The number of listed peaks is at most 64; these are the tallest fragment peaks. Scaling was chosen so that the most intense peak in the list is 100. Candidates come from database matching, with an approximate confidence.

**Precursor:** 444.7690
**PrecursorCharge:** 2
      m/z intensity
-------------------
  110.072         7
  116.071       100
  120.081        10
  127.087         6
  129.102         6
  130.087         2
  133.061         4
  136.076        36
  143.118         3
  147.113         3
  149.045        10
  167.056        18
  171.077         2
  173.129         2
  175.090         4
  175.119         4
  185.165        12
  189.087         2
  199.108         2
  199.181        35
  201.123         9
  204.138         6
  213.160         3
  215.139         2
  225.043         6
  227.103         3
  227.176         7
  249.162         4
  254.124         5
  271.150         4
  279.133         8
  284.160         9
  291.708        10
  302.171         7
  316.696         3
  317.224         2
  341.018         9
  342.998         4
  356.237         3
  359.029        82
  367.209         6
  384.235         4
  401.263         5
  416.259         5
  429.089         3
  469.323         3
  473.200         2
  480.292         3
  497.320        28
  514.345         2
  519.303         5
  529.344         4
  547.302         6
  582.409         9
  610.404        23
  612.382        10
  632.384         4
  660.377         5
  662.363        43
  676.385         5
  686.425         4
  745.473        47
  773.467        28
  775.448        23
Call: LLNRLYP
Chance of being right: 0.98
Elemental formula: C42H69N11O10 | Bonds covered: 5 of 6 | Species: Bacillus subtilis
Fragment assignments:
116.071: y1
279.133: y2
662.363: y5
775.448: y6
227.176: b2
497.320: b4
249.162: b4²⁺
610.404: b5
773.467: b6
480.292: b4-NH3
199.181: a2
469.323: a4
582.409: a5
745.473: a6
271.150: NR internal
384.235: LNR internal
547.302: NRLY internal
136.076: Y immonium

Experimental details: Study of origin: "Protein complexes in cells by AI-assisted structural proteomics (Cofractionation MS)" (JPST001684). Organism of origin: Bacillus subtilis subsp. subtilis str. 168. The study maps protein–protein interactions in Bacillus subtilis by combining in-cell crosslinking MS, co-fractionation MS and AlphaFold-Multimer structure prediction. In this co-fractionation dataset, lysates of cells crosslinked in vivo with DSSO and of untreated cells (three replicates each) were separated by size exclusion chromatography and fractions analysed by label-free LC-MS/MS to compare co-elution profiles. Experimental condition: strain: 168. Proteins were subjected to digestion with trypsin. Data were collected on Q Exactive.